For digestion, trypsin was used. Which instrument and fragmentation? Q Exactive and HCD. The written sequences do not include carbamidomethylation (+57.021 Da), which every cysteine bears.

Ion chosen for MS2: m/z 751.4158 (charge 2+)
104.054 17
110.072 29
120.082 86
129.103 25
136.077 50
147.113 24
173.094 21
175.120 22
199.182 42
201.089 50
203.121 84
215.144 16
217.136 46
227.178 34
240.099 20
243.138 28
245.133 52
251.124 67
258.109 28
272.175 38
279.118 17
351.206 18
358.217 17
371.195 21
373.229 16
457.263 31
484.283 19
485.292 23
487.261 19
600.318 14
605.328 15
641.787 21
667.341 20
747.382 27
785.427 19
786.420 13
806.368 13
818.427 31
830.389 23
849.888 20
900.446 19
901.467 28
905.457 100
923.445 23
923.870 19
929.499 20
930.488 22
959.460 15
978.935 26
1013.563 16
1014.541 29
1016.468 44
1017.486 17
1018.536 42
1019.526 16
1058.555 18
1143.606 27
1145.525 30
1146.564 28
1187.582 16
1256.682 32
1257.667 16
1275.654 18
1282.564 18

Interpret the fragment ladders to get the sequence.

A neutral mass of 1500.817 Da follows from the precursor at m/z 751.4158 with charge 2+.

In the y series, reading runs from the C-terminus and begins at water plus a proton (19.018):
y1 175.120: +156.102 = R
y2 272.175: +97.055 = P
y4 485.292: +213.117 = a mass that would fit G + R, or N + V
y5 600.318: +115.026 = D
y6 747.382: +147.064 = F
y7 818.427: +71.045 = A
y8 905.457: +87.030 = S
y9 1018.536: +113.079 = L/I
y11 1275.654: +257.118 = a mass that would fit A + W, or E + K, or E + Q
From the end of the y ladder to the whole peptide (MH+): 226.17 = a mass that would fit L/I + L/I

b ions in order from the N-terminus, measured from a proton (1.007):
b2 227.178: +226.171 = a mass that would fit L/I + L/I
b4 484.283: +257.105 = a mass that would fit A + W, or E + Q

These steps get as far as {226.171}{257.105}LSAFD{213.117}PR, leaving the gaps open. Leu and Ile weigh the same, so both are written L.

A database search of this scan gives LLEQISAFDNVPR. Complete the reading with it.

226.171 Da is LL, whose residues add up to 226.168.
257.105 Da is EQ, whose residues add up to 257.101.
213.117 Da is NV, whose residues add up to 213.111.
Total: 1500.794 Da calculated, 1500.817 Da from the precursor.

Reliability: 99%
Assignments:
120.082 → imm(F)
175.120 → y_1
199.182 → a_2
227.178 → b_2
272.175 → y_2
371.195 → internal LEQ
484.283 → b_4
485.292 → y_4
600.318 → y_5
747.382 → y_6
818.427 → y_7
905.457 → y_8
1018.536 → y_9
1275.654 → y_11